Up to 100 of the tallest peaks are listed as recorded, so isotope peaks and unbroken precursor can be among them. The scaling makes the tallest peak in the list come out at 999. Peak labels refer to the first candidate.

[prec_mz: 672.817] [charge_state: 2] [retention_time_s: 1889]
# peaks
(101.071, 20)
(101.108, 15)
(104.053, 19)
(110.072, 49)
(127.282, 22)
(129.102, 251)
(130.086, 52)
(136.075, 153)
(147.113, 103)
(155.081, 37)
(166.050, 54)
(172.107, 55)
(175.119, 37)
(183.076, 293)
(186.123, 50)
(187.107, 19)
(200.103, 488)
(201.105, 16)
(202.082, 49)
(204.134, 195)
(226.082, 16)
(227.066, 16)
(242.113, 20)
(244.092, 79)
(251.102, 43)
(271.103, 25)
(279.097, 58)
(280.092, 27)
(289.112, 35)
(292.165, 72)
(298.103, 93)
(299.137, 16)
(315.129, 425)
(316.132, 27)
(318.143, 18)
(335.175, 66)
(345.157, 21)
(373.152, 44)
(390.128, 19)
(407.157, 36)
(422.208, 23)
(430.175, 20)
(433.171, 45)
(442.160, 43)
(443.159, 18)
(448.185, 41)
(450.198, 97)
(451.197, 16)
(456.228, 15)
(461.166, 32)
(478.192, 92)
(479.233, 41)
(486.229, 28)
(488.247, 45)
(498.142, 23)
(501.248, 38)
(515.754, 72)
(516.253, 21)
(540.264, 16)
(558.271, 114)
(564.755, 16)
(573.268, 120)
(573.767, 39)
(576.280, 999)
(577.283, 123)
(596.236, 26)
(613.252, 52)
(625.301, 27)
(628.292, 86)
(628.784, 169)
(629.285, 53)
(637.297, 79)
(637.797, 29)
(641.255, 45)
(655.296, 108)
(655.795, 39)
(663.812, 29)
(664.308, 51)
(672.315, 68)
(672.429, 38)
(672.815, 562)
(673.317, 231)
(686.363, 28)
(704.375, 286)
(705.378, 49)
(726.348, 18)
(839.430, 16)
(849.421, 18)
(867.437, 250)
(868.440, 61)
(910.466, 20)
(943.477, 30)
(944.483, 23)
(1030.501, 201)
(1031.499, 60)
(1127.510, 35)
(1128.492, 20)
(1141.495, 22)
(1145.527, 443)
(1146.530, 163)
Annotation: imm Q (101.071) | imm K (101.108) | imm M (104.053) | y1-H2O+ (129.102) | y1-NH3+ (130.086) | imm Y (136.075) | y1+ (147.113) | internal-PG (155.081) | a2+ (172.107) | b2-NH3+ (183.076) | y2-H2O+ (186.123) | y2-NH3+ (187.107) | b2+ (200.103) | b2+ M+1 (201.105) | y2+ (204.134) | internal-PGS (242.113) | internal-QD (244.092) | internal-DY-CO (251.102) | internal-DY (279.097) | internal-YK (292.165) | b3-NH3+ (298.103) | b3+ (315.129) | b3+ M+1 (316.132) | y3+ (335.175) | internal-PGSM (373.152) | internal-QDY (407.157) | y4+ (422.208) | internal-PGSMG (430.175) | internal-DYY (442.160) | internal-DYY M+1 (443.159) | a4+ (450.198) | a4+ M+1 (451.197) | b4-NH3+ (461.166) | b4+ (478.192) | y9++ (515.754) | y9++ M+1 (516.253) | y6-H2O+ (558.271) | y10-NH3++ (564.755) | y10++ (573.268) | y10++ M+1 (573.767) | y6+ (576.280) | y6+ M+1 (577.283) | y11-H2O++ (628.292) | y11-NH3++ (628.784) | y11-NH3++ M+1 (629.285) | y11++ (637.297) | y11++ M+1 (637.797) | b5+ (641.255) | p-H2O++ (663.812) | p-NH3++ (664.308) | p++ (672.815) | p++ M+1 (673.317) | y7-H2O+ (686.363) | y7+ (704.375) | y7+ M+1 (705.378) | y8-H2O+ (849.421) | y8+ (867.437) | y8+ M+1 (868.440) | y9+ (1030.501) | y9+ M+1 (1031.499) | y10-H2O+ (1127.510) | y10-NH3+ (1128.492) | b10+ (1141.495) | y10+ (1145.527) | y10+ M+1 (1146.530)
Putative IDs: {"AQDYYKPGSMGK": "99%"}
PTMs: none; Formula: C59H89N15O19S; Theoretical neutral mass: 1343.6180 Da; Explained intensity: 87%; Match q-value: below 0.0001; Protein: Chlorophyll a-b binding protein, chloroplastic (AXG93_948s1250, A0A176VHT1); Position in protein: 177-188; Observed mass: 1343.619 Da; Order taken from the database: P7-G8

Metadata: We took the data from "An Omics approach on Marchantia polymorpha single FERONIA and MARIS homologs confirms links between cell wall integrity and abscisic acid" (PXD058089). Sample organism: Marchantia polymorpha. Protein cleavage by trypsin. MS2 spectra: HCD, acquired on Q Exactive Plus.